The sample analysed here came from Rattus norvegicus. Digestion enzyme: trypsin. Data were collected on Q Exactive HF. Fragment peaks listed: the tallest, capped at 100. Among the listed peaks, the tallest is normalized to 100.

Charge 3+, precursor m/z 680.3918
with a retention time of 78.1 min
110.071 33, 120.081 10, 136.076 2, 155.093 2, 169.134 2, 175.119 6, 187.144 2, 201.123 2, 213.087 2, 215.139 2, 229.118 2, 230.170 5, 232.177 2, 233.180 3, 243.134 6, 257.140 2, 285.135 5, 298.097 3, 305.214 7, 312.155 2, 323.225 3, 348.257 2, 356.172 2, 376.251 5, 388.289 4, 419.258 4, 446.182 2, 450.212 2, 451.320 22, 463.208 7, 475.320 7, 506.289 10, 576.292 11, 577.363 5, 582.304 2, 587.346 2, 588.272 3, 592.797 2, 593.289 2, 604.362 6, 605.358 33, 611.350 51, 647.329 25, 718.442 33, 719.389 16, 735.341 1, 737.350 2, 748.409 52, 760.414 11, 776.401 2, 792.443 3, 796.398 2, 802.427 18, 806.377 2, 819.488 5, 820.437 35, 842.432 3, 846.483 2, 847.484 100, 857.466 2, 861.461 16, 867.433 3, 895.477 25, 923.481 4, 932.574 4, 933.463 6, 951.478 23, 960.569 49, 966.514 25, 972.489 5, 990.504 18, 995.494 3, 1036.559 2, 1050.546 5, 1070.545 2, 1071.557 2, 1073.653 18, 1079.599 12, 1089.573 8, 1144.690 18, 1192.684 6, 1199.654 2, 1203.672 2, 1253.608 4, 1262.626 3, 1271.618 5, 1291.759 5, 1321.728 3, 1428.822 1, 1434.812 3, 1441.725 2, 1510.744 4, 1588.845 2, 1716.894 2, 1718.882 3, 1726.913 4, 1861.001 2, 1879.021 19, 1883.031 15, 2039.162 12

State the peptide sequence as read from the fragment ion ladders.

Precursor at m/z 680.3918 and 3+, hence neutral mass 2038.154 Da.

y series, C-terminal end first, starting from the mass of water plus a proton (19.018):
y1 451.320: +432.302 = K(+304.21)
y2 611.350: +160.030 = C(+57.02)
y3 748.409: +137.059 = H
y4 895.477: +147.068 = F
y5 966.514: +71.037 = A
y6 1079.599: +113.085 = L/I
y7 1192.684: +113.085 = L/I
y8 1321.728: +129.044 = E
y9 1434.812: +113.084 = L/I
Difference between MH+ and the last y ion: 604.35 = possibly H + Y, or N + W, after taking off the terminal +304.21 (order not shown)

We read the b series from the N-terminus, starting from a proton (1.007):
b1 419.258: +418.251 = N with the terminal +304.21
b2 506.289: +87.031 = S
b3 605.358: +99.069 = V
b4 718.442: +113.084 = L/I
b5 847.484: +129.042 = E
b6 960.569: +113.085 = L/I
b7 1073.653: +113.084 = L/I
b8 1144.690: +71.037 = A
b9 1291.759: +147.069 = F
b10 1428.822: +137.063 = H
b11 1588.845: +160.023 = C(+57.02)
Remainder from the last b ion to MH+ minus water: 432.31 = K(+304.21)

The matched sequence, [+304.2071]-NSVLEIIAFHC[+57.0215]K[+304.2071], has a theoretical mass of 2038.153 Da. Note that the steps do not separate L from I.

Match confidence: 99%
Annotation: {"110.071": "imm. H", "120.081": "imm. F", "215.139": "internal-LE-CO", "243.134": "internal-LE", "257.140": "internal-FH-CO", "285.135": "internal-FH", "298.097": "internal-HC[+57.0215]", "305.214": "tag ion", "356.172": "internal-AFH", "419.258": "b1", "451.320": "y1", "506.289": "b2", "577.363": "a3", "587.346": "b3-H2O", "605.358": "b3", "611.350": "y2", "718.442": "b4", "748.409": "y3", "819.488": "a5", "847.484": "b5", "895.477": "y4", "932.574": "a6", "960.569": "b6", "966.514": "y5", "1073.653": "b7", "1079.599": "y6", "1144.690": "b8", "1192.684": "y7", "1291.759": "b9", "1321.728": "y8", "1428.822": "b10", "1434.812": "y9", "1588.845": "b11", "2039.162": "p"}